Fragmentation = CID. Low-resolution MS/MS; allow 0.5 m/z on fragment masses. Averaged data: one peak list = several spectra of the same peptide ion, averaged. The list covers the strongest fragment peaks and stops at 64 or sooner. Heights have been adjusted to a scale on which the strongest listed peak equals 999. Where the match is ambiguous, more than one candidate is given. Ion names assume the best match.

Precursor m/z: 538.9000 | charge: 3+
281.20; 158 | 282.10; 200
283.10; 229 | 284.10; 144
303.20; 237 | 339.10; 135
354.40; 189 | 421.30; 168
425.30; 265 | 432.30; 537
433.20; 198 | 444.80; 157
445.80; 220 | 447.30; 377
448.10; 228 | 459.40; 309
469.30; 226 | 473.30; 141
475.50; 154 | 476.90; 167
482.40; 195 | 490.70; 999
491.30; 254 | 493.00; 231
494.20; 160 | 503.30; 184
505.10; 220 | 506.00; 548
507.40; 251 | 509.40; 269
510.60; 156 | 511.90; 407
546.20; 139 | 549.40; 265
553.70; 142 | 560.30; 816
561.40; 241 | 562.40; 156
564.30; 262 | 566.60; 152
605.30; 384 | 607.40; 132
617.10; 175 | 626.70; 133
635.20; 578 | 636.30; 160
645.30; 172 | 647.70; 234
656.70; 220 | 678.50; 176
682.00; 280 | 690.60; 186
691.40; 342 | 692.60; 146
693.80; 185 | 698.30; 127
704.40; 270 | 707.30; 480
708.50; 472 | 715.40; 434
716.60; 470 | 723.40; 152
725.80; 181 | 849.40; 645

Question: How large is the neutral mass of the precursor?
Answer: The calculation (m/z − 1.00728) × 3 returns 1613.678 Da.

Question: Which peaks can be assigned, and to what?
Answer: 303.20 y2 +QR; 432.30 y3 +E; 560.30 y4 +Q; 707.30 y5 +M[+15.9949]; 447.30 y6++ +W; 490.70 y7++ +S; 564.30 b5; 635.20 b6 +A; 546.20 b5-H2O; 433.20 y3 isotope; 561.40 y4 isotope; 636.30 b6 isotope

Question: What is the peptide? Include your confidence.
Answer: FSEEAASWM[+15.9949]QEQR (confidence 99%)

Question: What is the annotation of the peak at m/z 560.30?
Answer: You are looking at y4 at m/z 560.30, which corresponds to the last 4 residues (QEQR), charge 1+.

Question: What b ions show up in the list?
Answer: b5 and b6.

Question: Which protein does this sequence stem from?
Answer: Chaperone SurA (surA, P0ABZ6), residues 406 to 418.